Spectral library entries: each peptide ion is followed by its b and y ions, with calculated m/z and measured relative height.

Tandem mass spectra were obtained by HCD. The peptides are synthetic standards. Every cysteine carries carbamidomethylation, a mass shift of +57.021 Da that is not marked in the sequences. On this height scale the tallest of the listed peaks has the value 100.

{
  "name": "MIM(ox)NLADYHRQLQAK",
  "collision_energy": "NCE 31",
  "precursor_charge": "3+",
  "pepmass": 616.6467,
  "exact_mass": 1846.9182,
  "Mz": [147.1128,218.1499,245.1318,346.2085,372.2298,392.1672,522.2909,579.8044,615.3229,619.2942,671.8649,728.8864,743.4523,802.4041,851.4136,858.9462,880.5112,1043.5745,1158.6014],
  "RelativeIntensity": [25,7,27,4,3,7,26,8,49,4,24,52,5,100,3,17,4,9,4],
  "annotation": ["y1","y2","b2","y3","y6^2","b3","y8^2","y9^2","y10^2","b5","y11^2","y12^2","y6","y13^2","b14^2","y14^2","y7","y8","y9"]
}

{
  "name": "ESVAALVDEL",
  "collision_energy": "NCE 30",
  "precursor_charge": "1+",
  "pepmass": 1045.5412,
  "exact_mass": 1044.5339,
  "Mz": [132.1019,217.0819,261.1445,316.1503,376.1714,387.1874,458.2245,475.2399,571.3086,588.3239,659.3610,670.3770,785.4039,914.4465],
  "RelativeIntensity": [3,18,9,39,19,44,100,11,86,9,4,13,12,3],
  "annotation": ["y1","b2","y2","b3","y3","b4","b5","y4","b6","y5","y6","b7","b8","b9"]
}

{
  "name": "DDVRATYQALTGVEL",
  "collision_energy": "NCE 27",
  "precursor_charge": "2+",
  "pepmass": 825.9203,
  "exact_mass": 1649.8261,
  "Mz": [132.1019,231.0612,261.1445,360.2129,417.2344,475.2223,486.2307,510.7409,518.2820,557.2678,567.2829,617.8068,631.3661,646.3175,658.3155,695.8517,702.4033,760.3730,821.3788,830.4618,949.4374,1020.4745,1133.5586,1234.6062,1291.6277,1321.7111,1390.6962,1519.7388],
  "RelativeIntensity": [7,1,49,7,10,25,6,89,29,5,39,45,9,25,17,13,5,8,17,3,40,81,100,57,71,2,67,4],
  "annotation": ["y1","b2","y2","y3","y4","b8^2","b4","b9^2","y5","b5","b10^2","b11^2","y6","b12^2","b6","b13^2","y7","b14^2","b7","y8","b8","b9","b10","b11","b12","y12","b13","b14"]
}

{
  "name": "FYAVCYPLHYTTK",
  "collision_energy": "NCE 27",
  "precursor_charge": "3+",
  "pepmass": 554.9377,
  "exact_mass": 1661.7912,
  "Mz": [147.1128,248.1605,311.1390,325.1689,349.2082,381.7109,382.1761,430.2372,481.2445,511.7689,512.2715,591.7842,641.3184,649.3304,676.8370,758.3687,762.4145,804.3385,859.4672,1022.5306,1182.5612,1281.6296,1352.6667],
  "RelativeIntensity": [3,3,29,1,4,1,11,5,1,5,8,44,28,5,100,20,2,1,36,13,10,1,1],
  "annotation": ["y1","y2","b2","y5^2","y3","y6^2","b3","y7^2","b4","y8^2","y4","y9^2","y10^2","y5","y11^2","y12^2","y6","b6","y7","y8","y9","y10","y11"]
}

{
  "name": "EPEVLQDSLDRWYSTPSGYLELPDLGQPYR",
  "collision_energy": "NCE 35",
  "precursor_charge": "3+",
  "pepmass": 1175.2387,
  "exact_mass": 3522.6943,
  "Mz": [175.1190,227.1026,356.1452,435.2350,455.2137,473.2431,529.7851,563.2936,568.2977,620.3151,696.3563,732.3801,733.3992,811.3832,848.4261,852.9332,903.4570,910.4285,945.4789,1058.5629,1187.6055,1199.5950,1257.1084,1282.6273,1300.6896,1313.6505,1357.1665,1414.6799,1452.7006,1463.7529,1468.7067,1478.7092,1520.7744,1535.2512,1584.7855,1607.8064,1631.7700,1649.3068,1704.8591,1718.8020,1805.9069,1819.8497,1892.9388],
  "RelativeIntensity": [10,14,10,26,9,11,1,4,5,17,1,3,73,1,9,3,2,1,100,31,30,8,2,2,18,1,8,7,1,4,2,7,6,7,2,4,2,1,14,1,1,3,2],
  "annotation": ["y1","b2","b3","y3","b4","y8^2","y9^2","y4","b5","y5","b6","y12^2","y6","b7","y7","y15^2","y16^2","b15^2","y8","y9","y10","y20^2","y21^2","b11","y11","y22^2","y23^2","y24^2","b25^2","y12","b12","y25^2","y13","y26^2","y27^2","y14","b13","y28^2","y15","b14","y16","b15","y17"]
}

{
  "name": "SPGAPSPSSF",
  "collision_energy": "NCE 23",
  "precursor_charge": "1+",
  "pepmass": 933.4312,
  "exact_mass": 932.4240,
  "Mz": [185.0921,242.1135,253.1183,313.1506,340.1503,410.2034,437.2031,497.2354,524.2351,594.2882,621.2878,681.3203,692.3250,749.3464,768.3522,846.3992],
  "RelativeIntensity": [1,1,1,6,1,3,23,27,1,1,100,8,9,25,9,7],
  "annotation": ["b2","b3","y2","b4","y3","b5","y4","b6","y5","b7","y6","b8","y7","y8","b9","y9"]
}

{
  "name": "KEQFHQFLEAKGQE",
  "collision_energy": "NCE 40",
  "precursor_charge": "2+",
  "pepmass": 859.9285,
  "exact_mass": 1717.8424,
  "Mz": [148.0604,258.1448,333.1405,386.2034,461.2354,461.2375,473.2325,529.7745,532.2725,533.2719,661.3151,670.3307,774.3992,798.3893,945.4577,1058.5417,1187.5844,1258.6215],
  "RelativeIntensity": [28,22,10,40,90,90,37,14,38,25,11,100,16,44,34,24,24,12],
  "annotation": ["y1","b2","y3","b3","y4","y8^2","b7^2","b8^2","y5","b4","y6","b5","y7","b6","b7","b8","b9","b10"]
}

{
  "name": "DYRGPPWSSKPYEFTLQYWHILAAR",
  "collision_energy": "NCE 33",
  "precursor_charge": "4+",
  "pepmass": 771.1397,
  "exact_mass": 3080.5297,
  "Mz": [175.1190,246.1561,295.1401,317.1932,340.7137,343.6665,430.2773,433.7534,435.1987,436.7061,480.2221,492.2201,515.2851,543.3613,579.3143,587.7856,589.2729,604.6178,635.8564,636.6649,679.3633,680.4202,686.3802,759.9144,782.3650,824.4357,847.0659,855.8992,866.4995,872.4050,905.9674,954.4938,959.4370,962.9650,1026.9944,1029.5629,1046.4690,1108.5260,1157.6215,1174.5640,1201.5657,1270.7054,1371.7532,1518.8217,1647.8641],
  "RelativeIntensity": [23,10,18,26,42,15,79,10,18,10,5,19,9,82,10,4,10,3,9,33,10,100,18,23,9,28,4,8,66,52,26,98,46,14,14,56,54,9,34,42,7,16,14,7,3],
  "annotation": ["y1","y2","b5^2","y3","y6^2","b6^2","y4","y7^2","b3","b7^2","b8^2","b4","y8^2","y5","y9^2","b10^2","b5","b15^3","y10^2","y15^3","y16^3","y6","y11^2","y12^2","b13^2","y13^2","b20^3","b14^2","y7","b7","y14^2","y15^2","b8","b16^2","b17^2","y8","b9","b18^2","y9","b10","b19^2","y10","y11","y12","y13"]
}

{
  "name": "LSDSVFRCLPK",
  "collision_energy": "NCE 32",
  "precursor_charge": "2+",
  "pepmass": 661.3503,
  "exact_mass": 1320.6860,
  "Mz": [147.1128,201.1234,244.1656,316.1503,357.2496,403.1823,410.7285,460.2628,483.2291,502.2508,503.7787,517.2803,539.7711,561.2922,588.2975,604.8082,673.3814,805.4203,820.4498,919.5182,965.4509,1006.5502,1078.5350,1121.5771,1175.5878,1208.6093],
  "RelativeIntensity": [12,13,100,5,3,6,1,1,5,2,31,4,2,12,1,30,7,5,23,8,24,11,52,16,1,14],
  "annotation": ["y1","b2","y2","b3","y3","b4","y6^2","y7^2","b8^2","b5","y8^2","y4","b9^2","y9^2","b10^2","y10^2","y5","b7","y6","y7","b8","y8","b9","y9","b10","y10"]
}

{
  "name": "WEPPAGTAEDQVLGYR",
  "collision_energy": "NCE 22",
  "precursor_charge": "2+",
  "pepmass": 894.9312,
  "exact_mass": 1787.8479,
  "Mz": [175.1190,316.1292,338.1823,395.2037,413.1819,508.2878,510.2347,581.2719,607.3562,638.2933,688.8439,735.4148,737.3702,739.3409,801.8915,810.3781,850.4418,939.4207,979.4843,1050.5215,1054.4476,1151.5691,1208.5906,1279.6277,1376.6804,1394.6587,1473.7333,1614.7434],
  "RelativeIntensity": [1,2,1,1,1,1,1,1,1,1,1,1,100,1,1,1,1,1,1,1,1,1,1,1,1,1,2,1],
  "annotation": ["y1","b2","y2","y3","b3","y4","b4","b5","y5","b6","y13^2","y6","y14^2","b7","y15^2","b8","y7","b9","y8","y9","b10","y10","y11","y12","y13","b13","y14","b15"]
}

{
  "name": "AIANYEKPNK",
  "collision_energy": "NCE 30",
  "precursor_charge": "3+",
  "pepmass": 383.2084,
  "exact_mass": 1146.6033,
  "Mz": [131.0815,147.1128,185.1284,261.1557,358.2085,389.7083,446.7298,482.2484,486.3035,615.3461,778.4094,892.4523,963.4894],
  "RelativeIntensity": [10,48,43,17,100,34,62,94,40,34,90,13,12],
  "annotation": ["y2^2","y1","b2","y2","y3","y6^2","y7^2","y8^2","y4","y5","y6","y7","y8"]
}

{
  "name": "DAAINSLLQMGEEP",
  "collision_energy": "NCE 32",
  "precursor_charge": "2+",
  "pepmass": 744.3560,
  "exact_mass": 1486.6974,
  "Mz": [116.0706,187.0713,245.1132,258.1085,371.1925,485.2354,572.2675,685.3515,798.4356,926.4942,1057.5347],
  "RelativeIntensity": [100,43,5,45,11,4,9,11,9,7,7],
  "annotation": ["y1","b2","y2","b3","b4","b5","b6","b7","b8","b9","b10"]
}

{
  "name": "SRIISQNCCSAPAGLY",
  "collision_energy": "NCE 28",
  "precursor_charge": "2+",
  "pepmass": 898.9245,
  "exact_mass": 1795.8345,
  "Mz": [182.0812,244.1404,295.1652,352.1867,357.2245,423.2238,470.3085,480.2400,520.2766,557.3406,560.2553,591.3137,603.7714,639.2899,685.3992,687.8163,723.3348,751.8456,799.4421,959.4727,1119.5034,1206.5354,1277.5725,1445.6624,1502.6838],
  "RelativeIntensity": [15,5,7,5,7,1,23,5,69,4,2,7,1,6,9,3,2,5,8,6,7,14,100,9,16],
  "annotation": ["y1","b2","y2","y3","b3","y4","b4","b8^2","y5","b5","b9^2","y6","b10^2","b11^2","b6","b12^2","b13^2","b14^2","b7","b8","b9","b10","b11","b13","b14"]
}

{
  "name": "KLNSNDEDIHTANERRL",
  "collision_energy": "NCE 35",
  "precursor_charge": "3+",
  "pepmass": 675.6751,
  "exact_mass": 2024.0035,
  "Mz": [222.6557,242.1863,288.2030,356.2292,379.7170,430.2408,443.2613,444.3041,498.7703,555.3123,573.3467,583.7755,612.8258,634.2993,669.8179,672.3311,677.3471,687.3896,726.8393,734.8606,758.4268,791.8820,801.3737,835.3981,859.4744,869.4112,892.4196,916.4007,948.9615,996.5333,1029.4847,1109.6174],
  "RelativeIntensity": [9,8,4,4,1,3,1,8,20,70,1,1,11,1,1,3,34,1,2,9,2,14,1,33,3,1,100,7,54,2,2,2],
  "annotation": ["y3^2","b2","y2","b3","y6^2","y7^2","b4","y3","y8^2","y9^2","y4","b10^2","y10^2","b11^2","b12^2","b6","y11^2","y5","b13^2","y12^2","y6","y13^2","b7","y14^2","y7","b15^2","y15^2","b8","y16^2","y8","b9","y9"]
}